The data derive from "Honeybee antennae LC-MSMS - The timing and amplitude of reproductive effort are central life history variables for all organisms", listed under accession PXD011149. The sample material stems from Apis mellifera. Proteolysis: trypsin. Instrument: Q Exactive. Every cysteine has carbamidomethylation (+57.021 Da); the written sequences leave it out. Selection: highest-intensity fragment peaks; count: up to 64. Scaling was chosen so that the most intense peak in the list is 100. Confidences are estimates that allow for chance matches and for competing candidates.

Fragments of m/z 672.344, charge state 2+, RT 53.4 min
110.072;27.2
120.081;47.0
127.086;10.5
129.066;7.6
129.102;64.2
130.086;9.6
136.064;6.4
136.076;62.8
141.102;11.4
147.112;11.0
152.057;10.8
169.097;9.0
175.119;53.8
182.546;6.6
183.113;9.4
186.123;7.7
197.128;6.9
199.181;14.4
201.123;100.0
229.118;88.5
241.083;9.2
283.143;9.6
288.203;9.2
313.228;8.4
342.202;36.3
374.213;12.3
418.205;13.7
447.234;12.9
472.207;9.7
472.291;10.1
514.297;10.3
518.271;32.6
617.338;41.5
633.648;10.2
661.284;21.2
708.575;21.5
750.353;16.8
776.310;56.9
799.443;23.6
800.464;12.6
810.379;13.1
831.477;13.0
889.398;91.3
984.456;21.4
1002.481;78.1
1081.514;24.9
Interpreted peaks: 175.119 y1+ +R; 418.205 y3+ +QD; 661.284 y5+ +QD; 776.310 y6+ +D; 889.398 y7+ +L; 1002.481 y8+ +L; 229.118 b2+ +DL; 342.202 b3+ +L; 201.123 a2+
Rank 1: DLLLLDQDQDR [0.99]
Molecular formula: C56H94N16O22
Calculated monoisotopic mass: 1342.6729 Da
Bonds covered: 7 of 10
Stretches of unproven order: D1-L2, Q7-D8, Q9-D10